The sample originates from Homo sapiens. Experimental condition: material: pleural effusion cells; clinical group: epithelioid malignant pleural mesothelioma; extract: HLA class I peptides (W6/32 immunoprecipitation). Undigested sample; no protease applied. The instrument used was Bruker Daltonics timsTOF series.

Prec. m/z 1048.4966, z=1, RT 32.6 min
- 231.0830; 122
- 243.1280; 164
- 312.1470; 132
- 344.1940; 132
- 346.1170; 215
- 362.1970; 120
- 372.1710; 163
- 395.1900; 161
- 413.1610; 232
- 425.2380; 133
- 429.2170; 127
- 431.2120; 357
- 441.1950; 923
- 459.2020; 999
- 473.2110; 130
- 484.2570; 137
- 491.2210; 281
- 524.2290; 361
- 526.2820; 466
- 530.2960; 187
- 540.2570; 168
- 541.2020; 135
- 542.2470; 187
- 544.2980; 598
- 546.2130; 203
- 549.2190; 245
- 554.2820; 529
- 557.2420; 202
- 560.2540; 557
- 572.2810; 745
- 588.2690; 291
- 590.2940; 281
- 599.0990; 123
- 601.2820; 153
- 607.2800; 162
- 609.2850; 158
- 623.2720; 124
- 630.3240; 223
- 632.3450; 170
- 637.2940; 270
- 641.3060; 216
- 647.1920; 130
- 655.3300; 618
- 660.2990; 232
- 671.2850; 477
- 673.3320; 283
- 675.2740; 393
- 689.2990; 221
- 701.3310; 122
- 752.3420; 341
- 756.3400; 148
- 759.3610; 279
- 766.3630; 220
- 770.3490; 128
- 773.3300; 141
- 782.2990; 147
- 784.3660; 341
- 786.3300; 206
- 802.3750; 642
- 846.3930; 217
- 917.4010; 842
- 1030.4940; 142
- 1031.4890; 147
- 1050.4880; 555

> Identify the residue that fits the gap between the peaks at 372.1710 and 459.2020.
Measured gap 87.0310 versus residue mass 87.0320: a match to serine (S).

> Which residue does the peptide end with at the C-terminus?
Residue: leucine or isoleucine (L/I).

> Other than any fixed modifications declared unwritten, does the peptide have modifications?
No, there is none to report.

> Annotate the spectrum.
590.29 y5
243.13 b2 +IE
372.17 b3 +E
459.20 b4 +S
572.28 b5 +I
673.33 b6 +T
802.38 b7 +E
917.40 b8 +D
441.20 b4-H2O
554.28 b5-H2O
655.33 b6-H2O
784.37 b7-H2O
431.21 a4
544.30 a5
1030.49 precursor-H2O
346.12 int EES
1031.49 precursor-H2O M+1

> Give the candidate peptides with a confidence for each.
IEESITEDL
Confidence in the match: 99%
Could also be: none close

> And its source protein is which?
Exosome RNA helicase MTR4 (MTREX, P42285), residues 82 to 90.

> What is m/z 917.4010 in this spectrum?
Peak m/z 917.4010 -> b8: the first 8 residues (IEESITED), charge 1+.

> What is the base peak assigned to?
m/z 459.2020 = b4; the first 4 residues (IEES), charge 1+.